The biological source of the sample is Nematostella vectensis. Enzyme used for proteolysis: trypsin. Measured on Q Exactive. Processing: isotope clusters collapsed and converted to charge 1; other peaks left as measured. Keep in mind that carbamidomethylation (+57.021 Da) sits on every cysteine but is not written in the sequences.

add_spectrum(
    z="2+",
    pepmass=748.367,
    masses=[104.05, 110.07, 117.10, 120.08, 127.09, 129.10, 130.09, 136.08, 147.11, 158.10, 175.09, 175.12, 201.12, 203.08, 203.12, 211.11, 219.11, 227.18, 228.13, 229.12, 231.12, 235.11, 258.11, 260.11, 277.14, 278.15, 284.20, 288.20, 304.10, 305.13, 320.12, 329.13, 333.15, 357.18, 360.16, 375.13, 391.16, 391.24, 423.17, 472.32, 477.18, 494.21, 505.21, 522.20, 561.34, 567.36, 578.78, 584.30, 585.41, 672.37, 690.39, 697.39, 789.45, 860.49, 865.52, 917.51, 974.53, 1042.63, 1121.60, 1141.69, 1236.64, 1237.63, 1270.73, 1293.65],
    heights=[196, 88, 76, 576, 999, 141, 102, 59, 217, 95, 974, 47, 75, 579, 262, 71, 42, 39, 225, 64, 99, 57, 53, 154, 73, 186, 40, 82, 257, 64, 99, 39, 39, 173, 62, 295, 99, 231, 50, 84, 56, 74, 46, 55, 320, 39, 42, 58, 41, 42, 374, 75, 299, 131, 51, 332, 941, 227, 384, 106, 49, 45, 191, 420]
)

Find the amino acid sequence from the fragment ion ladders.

In neutral form, the 2+ precursor at m/z 748.367 has a mass of 1494.719 Da.

y ladder, starting at 19.018 for water plus a proton, read from the C-terminus:
y1 147.11: +128.09 = K
y2 278.15: +131.04 = M
y3 391.24: +113.09 = L/I
y5 561.34: +170.10 = a gap consistent with A + V, or G + L/I
y6 690.39: +129.05 = E
y7 789.45: +99.06 = V
y8 860.49: +71.04 = A
y9 917.51: +57.02 = G
y10 974.53: +57.02 = G
y11 1121.60: +147.07 = F
y13 1293.65: +172.05 = a gap consistent with D + G
What is left from the last y ion to MH+: 202.08 = a gap consistent with A + M, or D + S, or T + T

b series read N-terminus first; origin at a proton (1.007):
b2 203.08: +202.07 = a gap consistent with A + M, or D + S
b3 260.11: +57.03 = G
b4 375.13: +115.02 = D
b5 522.20: +147.07 = F

Sequence with mass gaps: [gap 202.07]GDFGGAVE[gap 170.10]LMK. L is written for L/I.

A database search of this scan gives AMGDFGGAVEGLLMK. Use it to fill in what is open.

- AM: calculated 202.078, observed 202.07
- GL: calculated 170.106, observed 170.10
Calculated mass 1494.721 Da; observed 1494.719 Da.

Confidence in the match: firm, 99%
Assigned peaks:
* 175.09 = a2
* 974.53 = y10
* 203.08 = b2
* 120.08 = F immonium
* 1293.65 = y13
* 1121.60 = y11
* 690.39 = y6
* 917.51 = y9
* 561.34 = y5
* 789.45 = y7
* 375.13 = b4
* 304.10 = int. MGD
* 391.24 = y3
* 228.13 = int. GAV
* 147.11 = y1
* 104.05 = M immonium
* 278.15 = y2
* 357.18 = int. GAVE
* 260.11 = b3
* 129.10 = y1-H2O
* 860.49 = y8
* 130.09 = y1-NH3
* 320.12 = int. GDF
* 201.12 = int. VE-CO
* 494.21 = a5
* 211.11 = int. VE-H2O
* 229.12 = int. VE
* 522.20 = b5
* 284.20 = int. GLL
* 333.15 = int. FGGA
* 227.18 = int. LL